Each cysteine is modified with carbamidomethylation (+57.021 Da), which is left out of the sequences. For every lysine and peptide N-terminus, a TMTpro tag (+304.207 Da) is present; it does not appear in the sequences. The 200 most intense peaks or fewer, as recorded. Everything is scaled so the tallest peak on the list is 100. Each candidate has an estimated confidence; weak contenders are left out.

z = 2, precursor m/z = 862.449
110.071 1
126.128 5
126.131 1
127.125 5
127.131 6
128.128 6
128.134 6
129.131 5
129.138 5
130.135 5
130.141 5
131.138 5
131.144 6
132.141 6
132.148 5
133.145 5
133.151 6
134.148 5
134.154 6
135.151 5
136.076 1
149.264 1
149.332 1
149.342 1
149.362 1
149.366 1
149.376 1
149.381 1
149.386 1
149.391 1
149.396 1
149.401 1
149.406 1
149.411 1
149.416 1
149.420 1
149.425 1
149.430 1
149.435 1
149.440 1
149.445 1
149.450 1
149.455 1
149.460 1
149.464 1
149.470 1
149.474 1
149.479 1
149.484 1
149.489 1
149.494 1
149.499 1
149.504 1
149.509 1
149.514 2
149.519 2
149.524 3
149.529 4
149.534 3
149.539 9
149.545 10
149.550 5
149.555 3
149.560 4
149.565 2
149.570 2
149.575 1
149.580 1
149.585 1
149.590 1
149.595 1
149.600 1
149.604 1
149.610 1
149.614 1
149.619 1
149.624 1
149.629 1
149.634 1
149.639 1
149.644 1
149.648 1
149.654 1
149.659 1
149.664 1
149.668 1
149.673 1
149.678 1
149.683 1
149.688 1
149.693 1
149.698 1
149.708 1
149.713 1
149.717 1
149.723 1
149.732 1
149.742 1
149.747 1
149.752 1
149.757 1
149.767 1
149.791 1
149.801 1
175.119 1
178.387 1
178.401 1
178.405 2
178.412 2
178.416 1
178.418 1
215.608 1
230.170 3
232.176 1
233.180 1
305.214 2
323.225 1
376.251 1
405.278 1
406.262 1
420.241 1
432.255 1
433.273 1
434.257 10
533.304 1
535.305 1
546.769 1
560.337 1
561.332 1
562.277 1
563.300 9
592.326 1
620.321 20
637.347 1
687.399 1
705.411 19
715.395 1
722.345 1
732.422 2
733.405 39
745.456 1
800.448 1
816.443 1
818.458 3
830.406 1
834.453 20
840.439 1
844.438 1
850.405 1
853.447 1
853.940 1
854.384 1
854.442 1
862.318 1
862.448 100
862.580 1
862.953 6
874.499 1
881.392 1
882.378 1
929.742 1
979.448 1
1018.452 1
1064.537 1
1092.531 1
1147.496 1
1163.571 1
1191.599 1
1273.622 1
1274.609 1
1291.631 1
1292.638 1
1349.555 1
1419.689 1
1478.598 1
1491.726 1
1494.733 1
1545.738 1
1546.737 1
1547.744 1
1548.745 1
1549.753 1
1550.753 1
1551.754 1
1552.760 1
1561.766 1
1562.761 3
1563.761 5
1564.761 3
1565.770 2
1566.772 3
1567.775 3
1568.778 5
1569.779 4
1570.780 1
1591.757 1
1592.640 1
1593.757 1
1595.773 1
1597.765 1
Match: QQCEELVTGTVR
How sure: fairly high, 90%
Modifications: only the fixed ones
Chemical formula: C65[13C]7H123N19[15N]2O25S
Calculated mass: 1722.8895 Da
Share of listed intensity explained: 44%
Bond coverage: 8 of 11
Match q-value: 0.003
Protein: Sorting nexin-4 (SNX4, O95219)
Residues: 340-351
Organism: Homo sapiens
Observed mass: 1722.883 Da
Residues whose order the peaks leave open: C3-E4, G9-V11
What each peak is: 126.128 -> reporter ion, 126.131 -> reporter ion, 127.125 -> reporter ion, 127.131 -> reporter ion, 128.128 -> reporter ion, 128.134 -> reporter ion, 129.131 -> reporter ion, 129.138 -> reporter ion, 130.135 -> reporter ion, 130.141 -> reporter ion, 131.138 -> reporter ion, 131.144 -> reporter ion, 132.141 -> reporter ion, 132.148 -> reporter ion, 133.145 -> reporter ion, 133.151 -> reporter ion, 134.148 -> reporter ion, 134.154 -> reporter ion, 135.151 -> reporter ion, 175.119 -> y1, 305.214 -> intact tag, 405.278 -> a1, 432.255 -> y4, 433.273 -> b1, 533.304 -> y5, 561.332 -> b2, 745.456 -> y7, 850.405 -> b4, 853.447 -> precursor-H2O++, 853.940 -> precursor-NH3++, 854.442 -> precursor-NH3++ 13C, 862.448 -> precursor++, 862.953 -> precursor++ 13C, 874.499 -> y8, 979.448 -> b5, 1064.537 -> a6, 1092.531 -> b6, 1163.571 -> y10, 1191.599 -> b7, 1273.622 -> y11-H2O, 1274.609 -> y11-NH3, 1291.631 -> y11, 1292.638 -> y11 13C

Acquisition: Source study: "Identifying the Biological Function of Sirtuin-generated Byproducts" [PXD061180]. The biological material was derived from Homo sapiens. Recorded for this sample: strain: HCT116; material: cell lysate; extract: soluble fraction after 48-58 °C heat gradient; multiplexed treatments: water control, O-acetyl-ADP-ribose, ADP-ribose, nicotinamide, NAD, AMP (1 mM each). Protease: trypsin. Note that the data were acquired on Orbitrap Fusion Lumos with HCD fragmentation.